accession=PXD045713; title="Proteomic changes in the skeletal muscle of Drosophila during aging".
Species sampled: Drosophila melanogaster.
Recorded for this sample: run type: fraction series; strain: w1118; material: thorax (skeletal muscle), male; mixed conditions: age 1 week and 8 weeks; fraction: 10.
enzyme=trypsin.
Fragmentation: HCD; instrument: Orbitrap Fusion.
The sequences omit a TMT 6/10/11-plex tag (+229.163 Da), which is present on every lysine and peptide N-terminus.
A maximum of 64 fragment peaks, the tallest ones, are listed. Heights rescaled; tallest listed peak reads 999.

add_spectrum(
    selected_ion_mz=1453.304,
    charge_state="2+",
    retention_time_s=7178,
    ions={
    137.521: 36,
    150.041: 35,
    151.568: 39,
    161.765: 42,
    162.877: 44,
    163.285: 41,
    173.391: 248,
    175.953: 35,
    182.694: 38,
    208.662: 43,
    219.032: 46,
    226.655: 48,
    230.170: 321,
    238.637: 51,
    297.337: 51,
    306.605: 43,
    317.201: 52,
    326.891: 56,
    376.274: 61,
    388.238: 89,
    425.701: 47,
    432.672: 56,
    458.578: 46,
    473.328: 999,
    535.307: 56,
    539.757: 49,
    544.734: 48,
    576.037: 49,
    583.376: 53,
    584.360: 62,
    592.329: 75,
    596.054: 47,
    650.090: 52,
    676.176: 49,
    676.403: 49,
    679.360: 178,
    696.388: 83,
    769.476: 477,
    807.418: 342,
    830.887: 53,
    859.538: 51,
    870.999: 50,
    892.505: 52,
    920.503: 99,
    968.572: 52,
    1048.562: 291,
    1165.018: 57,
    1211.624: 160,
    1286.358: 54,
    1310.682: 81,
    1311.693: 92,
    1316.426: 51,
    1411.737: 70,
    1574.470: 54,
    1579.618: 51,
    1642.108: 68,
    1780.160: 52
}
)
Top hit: SAFGSQLQYVTLATQIAQPAQPK (0.90)
PTMs: only the fixed ones
Calculated mass: 2904.6115 Da
Bond coverage: 15 of 22
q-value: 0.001
Source protein: Adenylyl cyclase-associated protein (capt, Q9VPX6)
Residues: 396-418
Order not shown by the fragments: L12-I16, A17-Q18, P19-Q21
Ion assignments: intact tag at 230.170, b(1) at 317.201, y(1) at 376.274, b(2) at 388.238, y(2) at 473.328, b(3) at 535.307, y(3)-H2O at 583.376, y(3)-NH3 at 584.360, b(4) at 592.329, b(5) at 679.360, y(5) at 769.476, b(6) at 807.418, a(7) at 892.505, b(7) at 920.503, y(7) at 968.572, b(8) at 1048.562, b(9) at 1211.624, b(10) at 1310.682, b(10) 13C at 1311.693, b(11) at 1411.737